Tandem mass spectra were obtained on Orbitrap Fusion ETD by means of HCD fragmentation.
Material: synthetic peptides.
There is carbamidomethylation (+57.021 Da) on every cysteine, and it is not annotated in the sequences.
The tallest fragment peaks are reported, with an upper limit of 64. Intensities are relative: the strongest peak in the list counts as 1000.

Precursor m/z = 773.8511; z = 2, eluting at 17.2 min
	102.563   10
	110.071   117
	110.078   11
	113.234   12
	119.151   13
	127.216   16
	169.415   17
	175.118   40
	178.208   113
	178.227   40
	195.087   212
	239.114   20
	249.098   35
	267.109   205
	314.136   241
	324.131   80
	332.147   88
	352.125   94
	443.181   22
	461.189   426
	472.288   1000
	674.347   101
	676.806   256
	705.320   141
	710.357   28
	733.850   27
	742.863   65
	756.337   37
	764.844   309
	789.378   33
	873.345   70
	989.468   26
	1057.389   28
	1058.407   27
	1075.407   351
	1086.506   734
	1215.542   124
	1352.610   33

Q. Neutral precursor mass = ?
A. From (m/z − 1.00728) × 2 we get 1545.688 Da.

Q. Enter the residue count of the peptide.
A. Length: 14 residues.

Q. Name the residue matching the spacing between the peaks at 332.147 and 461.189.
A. The step is 129.042; glutamate (E) has residue mass 129.043 and matches it.

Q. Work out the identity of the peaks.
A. y1 = 175.118, y4 = 472.288, y6 = 674.347, y7 = 789.378, y10 = 1086.506, y11 = 1215.542, y12 = 1352.610, y12^2 = 676.806, y13^2 = 705.320, b2 = 195.087, b3 = 332.147, b4 = 461.189, b8 = 873.345, b10 = 1075.407, b3-18 = 314.136, b4-18 = 443.181, b10-18 = 1057.389, precursor-18^2 = 764.844, internal HE-28 = 239.114, internal HE-18 = 249.098, internal HE = 267.109, internal GHE = 324.131, immonium H = 110.071, b10-18 M+1 = 1058.407

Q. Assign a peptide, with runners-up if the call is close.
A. HGHEPAEDSDPLSR
Confidence in the match: 0.99

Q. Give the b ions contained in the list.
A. b2, b3, b4, b8 and b10.

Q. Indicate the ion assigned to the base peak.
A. What appears at m/z 472.288 is y4, namely the last 4 residues (PLSR), charge 1+.